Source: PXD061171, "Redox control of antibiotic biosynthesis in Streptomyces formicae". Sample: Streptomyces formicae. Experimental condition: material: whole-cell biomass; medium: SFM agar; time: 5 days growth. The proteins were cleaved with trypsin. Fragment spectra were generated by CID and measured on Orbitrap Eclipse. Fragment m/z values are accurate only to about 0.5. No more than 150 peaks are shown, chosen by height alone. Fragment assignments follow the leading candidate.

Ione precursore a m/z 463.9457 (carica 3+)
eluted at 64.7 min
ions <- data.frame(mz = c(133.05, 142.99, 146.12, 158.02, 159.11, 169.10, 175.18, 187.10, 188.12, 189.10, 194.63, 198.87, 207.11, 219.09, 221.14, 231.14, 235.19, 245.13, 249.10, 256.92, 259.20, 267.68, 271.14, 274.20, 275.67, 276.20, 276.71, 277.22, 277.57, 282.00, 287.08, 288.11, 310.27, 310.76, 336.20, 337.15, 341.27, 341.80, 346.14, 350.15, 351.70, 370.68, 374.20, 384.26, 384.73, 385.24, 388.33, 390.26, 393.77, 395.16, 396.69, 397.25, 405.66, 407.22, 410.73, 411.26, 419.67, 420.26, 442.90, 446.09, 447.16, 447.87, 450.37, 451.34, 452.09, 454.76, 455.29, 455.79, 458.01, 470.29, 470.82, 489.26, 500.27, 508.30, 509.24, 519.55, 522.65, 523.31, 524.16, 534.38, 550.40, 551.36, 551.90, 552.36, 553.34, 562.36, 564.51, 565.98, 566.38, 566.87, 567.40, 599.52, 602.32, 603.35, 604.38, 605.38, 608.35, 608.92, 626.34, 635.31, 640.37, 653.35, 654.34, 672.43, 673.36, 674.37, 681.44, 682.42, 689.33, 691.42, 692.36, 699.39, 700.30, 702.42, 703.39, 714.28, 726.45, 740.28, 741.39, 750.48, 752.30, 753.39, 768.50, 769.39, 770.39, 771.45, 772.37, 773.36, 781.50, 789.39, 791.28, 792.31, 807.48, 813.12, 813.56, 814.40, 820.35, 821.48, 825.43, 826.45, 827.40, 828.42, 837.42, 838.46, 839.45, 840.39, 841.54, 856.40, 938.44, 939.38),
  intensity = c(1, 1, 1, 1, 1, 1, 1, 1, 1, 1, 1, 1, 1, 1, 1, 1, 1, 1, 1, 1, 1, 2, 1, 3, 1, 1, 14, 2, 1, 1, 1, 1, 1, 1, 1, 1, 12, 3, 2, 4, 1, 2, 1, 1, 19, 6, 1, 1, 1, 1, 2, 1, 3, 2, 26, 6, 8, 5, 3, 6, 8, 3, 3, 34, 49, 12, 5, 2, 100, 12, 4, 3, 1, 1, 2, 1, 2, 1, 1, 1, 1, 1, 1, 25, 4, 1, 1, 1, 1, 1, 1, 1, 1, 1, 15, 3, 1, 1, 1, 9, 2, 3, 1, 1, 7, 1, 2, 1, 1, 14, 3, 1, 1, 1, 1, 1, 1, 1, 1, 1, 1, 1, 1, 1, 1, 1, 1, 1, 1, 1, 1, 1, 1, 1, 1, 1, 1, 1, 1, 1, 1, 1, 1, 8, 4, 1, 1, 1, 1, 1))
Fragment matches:
m/z 276.71: y2++
m/z 384.73: y4-H2O++
m/z 410.73: b5-H2O++
m/z 419.67: b5++
m/z 451.34: y1+
m/z 458.01: p-H2O+++
m/z 470.29: b6++
m/z 552.36: y2+
m/z 553.34: y2+ M+1
m/z 604.38: b3+
m/z 605.38: b3+ M+1
m/z 673.36: b4-H2O+
m/z 674.37: b4-H2O+ M+1
m/z 681.44: y3-H2O+
m/z 682.42: y3-H2O+ M+1
m/z 691.42: b4+
m/z 692.36: b4+ M+1
m/z 838.46: b5+
m/z 839.45: b5+ M+1
Candidates, best first:
1. [TMTpro]-IGESFTK[TMTpro] (almost certain, 99%)
Modified residues: a TMTpro tag on the N-terminus and a TMTpro tag on K7
Elemental formula: C51[13C]14H106N10[15N]4O18
Theoretical neutral mass: 1388.8161 Da
Explained intensity: 57%
Cleavages seen: 4 of 6
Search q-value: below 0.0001